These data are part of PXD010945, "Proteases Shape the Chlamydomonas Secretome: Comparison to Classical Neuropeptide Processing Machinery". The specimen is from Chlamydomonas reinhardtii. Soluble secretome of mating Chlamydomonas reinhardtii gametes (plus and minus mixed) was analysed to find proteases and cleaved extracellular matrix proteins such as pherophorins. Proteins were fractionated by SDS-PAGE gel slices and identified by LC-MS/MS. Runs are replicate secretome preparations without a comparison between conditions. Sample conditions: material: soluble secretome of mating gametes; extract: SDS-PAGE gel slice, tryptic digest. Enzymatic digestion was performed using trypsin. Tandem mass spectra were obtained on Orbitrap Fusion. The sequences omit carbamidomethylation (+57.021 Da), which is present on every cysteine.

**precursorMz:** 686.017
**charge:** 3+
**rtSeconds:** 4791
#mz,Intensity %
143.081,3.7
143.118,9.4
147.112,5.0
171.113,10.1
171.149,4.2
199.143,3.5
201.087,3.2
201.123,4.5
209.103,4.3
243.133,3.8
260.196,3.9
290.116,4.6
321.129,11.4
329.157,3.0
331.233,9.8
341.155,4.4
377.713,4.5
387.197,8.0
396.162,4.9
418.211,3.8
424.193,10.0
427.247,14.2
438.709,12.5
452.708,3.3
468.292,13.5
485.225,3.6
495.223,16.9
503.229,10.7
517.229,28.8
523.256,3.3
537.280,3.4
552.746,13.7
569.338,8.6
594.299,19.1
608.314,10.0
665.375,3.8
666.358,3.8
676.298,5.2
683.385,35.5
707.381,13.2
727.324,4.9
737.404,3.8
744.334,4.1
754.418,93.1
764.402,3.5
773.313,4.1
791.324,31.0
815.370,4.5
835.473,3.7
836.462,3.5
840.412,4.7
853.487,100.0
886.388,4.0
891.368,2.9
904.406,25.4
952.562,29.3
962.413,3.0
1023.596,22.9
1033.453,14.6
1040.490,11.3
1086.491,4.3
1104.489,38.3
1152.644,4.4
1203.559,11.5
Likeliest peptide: AAM[+15.9949]KEEDLEAVVANTHALK - 99%
Modifications: oxidation on M3
Share of listed intensity explained: 81%
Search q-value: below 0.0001
Precursor neutral mass: 2055.029 Da
Residues whose order the peaks leave open: none
Annotation: 147.112 y1; 260.196 y2; 331.233 y3; 468.292 y4; 569.338 y5; 683.385 y6; 754.418 y7; 377.713 y7²⁺; 853.487 y8; 427.247 y8²⁺; 952.562 y9; 1023.596 y10; 1152.644 y11; 143.081 b2; 290.116 b3; 418.211 b4; 676.298 b6; 791.324 b7; 396.162 b7²⁺; 904.406 b8; 452.708 b8²⁺; 1033.453 b9; 517.229 b9²⁺; 1104.489 b10; 552.746 b10²⁺; 1203.559 b11; 665.375 y6-H2O; 666.358 y6-NH3; 835.473 y8-H2O; 836.462 y8-NH3; 727.324 b7-CH4SO; 773.313 b7-H2O; 840.412 b8-CH4SO; 886.388 b8-H2O; 1040.490 b10-CH4SO; 143.118 AV-CO internal; 171.113 AV internal; 171.149 VV-CO internal; 199.143 VV internal; 201.087 EA internal; 209.103 HA internal; 243.133 LE internal; 424.193 ANTH internal